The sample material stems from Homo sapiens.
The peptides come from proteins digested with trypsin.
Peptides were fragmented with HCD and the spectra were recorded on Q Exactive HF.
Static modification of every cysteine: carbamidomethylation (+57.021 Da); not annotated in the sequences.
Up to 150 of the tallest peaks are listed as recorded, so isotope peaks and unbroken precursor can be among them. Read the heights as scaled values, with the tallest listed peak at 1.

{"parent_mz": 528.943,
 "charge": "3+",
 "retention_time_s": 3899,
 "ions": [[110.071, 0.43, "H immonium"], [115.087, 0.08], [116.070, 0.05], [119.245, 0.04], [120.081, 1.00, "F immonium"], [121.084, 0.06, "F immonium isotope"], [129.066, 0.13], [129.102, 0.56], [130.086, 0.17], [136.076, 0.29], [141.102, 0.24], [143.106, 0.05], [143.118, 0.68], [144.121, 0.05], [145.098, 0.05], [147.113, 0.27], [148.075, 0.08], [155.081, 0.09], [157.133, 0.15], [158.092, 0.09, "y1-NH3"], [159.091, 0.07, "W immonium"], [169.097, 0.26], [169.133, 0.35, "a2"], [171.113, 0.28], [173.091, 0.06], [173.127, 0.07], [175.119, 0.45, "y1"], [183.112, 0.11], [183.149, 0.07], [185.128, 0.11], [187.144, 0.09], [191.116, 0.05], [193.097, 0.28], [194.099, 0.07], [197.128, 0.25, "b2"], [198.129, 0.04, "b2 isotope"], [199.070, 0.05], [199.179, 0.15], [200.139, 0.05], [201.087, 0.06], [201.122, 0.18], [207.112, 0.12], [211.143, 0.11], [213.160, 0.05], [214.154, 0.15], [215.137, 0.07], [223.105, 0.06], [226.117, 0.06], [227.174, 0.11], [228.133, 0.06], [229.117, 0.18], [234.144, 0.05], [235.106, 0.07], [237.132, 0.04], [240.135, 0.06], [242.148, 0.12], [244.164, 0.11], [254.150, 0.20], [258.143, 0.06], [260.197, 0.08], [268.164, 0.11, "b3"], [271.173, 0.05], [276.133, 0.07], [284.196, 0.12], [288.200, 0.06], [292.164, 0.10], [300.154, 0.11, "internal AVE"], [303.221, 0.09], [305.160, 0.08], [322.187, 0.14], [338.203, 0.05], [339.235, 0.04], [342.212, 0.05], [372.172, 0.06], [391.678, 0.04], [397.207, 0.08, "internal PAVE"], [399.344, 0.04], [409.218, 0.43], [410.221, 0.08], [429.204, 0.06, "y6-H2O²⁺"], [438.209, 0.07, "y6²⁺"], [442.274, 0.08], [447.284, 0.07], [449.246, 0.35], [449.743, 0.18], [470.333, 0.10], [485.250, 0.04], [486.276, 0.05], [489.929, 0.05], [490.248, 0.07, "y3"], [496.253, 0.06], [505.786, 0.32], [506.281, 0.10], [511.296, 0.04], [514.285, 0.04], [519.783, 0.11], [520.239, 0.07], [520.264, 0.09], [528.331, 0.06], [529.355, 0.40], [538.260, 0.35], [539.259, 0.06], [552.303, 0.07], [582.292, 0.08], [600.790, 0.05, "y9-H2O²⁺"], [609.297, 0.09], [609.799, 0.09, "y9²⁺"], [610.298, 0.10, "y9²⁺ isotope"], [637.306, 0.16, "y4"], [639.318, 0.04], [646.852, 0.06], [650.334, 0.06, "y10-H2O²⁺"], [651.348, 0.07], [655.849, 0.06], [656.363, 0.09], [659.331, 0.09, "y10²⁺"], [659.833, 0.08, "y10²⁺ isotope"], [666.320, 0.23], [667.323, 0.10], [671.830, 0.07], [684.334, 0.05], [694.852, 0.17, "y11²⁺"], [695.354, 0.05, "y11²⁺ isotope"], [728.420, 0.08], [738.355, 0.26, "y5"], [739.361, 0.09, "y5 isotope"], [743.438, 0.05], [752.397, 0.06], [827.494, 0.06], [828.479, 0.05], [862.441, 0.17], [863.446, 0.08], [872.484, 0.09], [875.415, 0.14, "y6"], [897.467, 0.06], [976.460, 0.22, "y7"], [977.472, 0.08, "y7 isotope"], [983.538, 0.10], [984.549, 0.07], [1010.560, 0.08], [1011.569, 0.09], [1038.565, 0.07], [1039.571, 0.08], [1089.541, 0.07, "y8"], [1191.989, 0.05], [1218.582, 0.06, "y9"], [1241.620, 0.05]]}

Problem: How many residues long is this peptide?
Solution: Residue count: 13.

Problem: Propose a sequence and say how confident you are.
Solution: VPAVEITHTFWER, 99%

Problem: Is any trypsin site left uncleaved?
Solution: It has none.